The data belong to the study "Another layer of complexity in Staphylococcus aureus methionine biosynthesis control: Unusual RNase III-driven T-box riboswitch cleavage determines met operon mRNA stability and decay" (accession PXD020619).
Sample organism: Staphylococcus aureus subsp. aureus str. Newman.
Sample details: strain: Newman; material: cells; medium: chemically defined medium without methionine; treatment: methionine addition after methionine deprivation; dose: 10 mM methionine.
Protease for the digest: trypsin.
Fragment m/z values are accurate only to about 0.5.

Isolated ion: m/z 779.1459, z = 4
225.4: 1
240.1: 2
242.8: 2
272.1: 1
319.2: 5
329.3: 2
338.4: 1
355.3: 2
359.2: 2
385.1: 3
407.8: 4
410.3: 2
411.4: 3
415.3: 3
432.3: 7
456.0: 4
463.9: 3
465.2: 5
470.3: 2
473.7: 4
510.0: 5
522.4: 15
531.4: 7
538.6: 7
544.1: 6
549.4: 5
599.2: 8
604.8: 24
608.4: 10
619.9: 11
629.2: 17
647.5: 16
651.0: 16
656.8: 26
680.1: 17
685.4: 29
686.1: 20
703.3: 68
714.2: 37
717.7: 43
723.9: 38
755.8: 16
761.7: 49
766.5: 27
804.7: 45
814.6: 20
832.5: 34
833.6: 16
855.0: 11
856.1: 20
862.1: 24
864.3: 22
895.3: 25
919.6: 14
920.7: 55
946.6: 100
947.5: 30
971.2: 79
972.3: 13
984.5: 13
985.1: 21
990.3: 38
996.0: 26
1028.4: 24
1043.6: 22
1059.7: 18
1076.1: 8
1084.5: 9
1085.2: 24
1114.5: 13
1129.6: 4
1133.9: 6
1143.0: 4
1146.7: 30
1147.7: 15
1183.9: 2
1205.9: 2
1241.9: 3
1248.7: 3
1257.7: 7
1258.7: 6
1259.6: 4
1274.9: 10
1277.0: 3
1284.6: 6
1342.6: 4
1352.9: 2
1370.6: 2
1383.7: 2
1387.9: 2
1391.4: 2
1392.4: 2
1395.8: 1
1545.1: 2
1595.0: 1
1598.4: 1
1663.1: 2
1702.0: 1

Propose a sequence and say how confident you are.
KAVEQEENDAKKDQLLQSLNEGDVIDGK, probability 99%

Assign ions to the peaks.
319.2 y3, 432.3 y4, 531.4 y5, 703.3 y7, 832.5 y8, 946.6 y9, 1059.7 y10, 1146.7 y11, 1274.9 y12, 1387.9 y13, 996.0 y27+++, 1043.6 b9, 522.4 b9++, 1114.5 b10, 864.3 b15++, 920.7 b16++, 656.8 b17+++, 1028.4 b18++, 761.7 b20+++, 804.7 b21+++, 862.1 b23+++, 971.2 b26+++, 415.3 y4-NH3, 1129.6 y11-NH3, 1257.7 y12-NH3, 410.3 b4-H2O, 855.0 b15-H2O++, 685.4 b6 or y7-H2O, 686.1 b12++ or b18+++, 814.6 b7 or y8-H2O, 1084.5 b19++ or y20-H2O++, 833.6 y8 13C, 947.5 y9 13C, 1147.7 y11 13C, 1258.7 y12-NH3 13C

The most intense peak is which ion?
The signal at m/z 946.6 is annotated y9: the last 9 residues (NEGDVIDGK), charge 1+.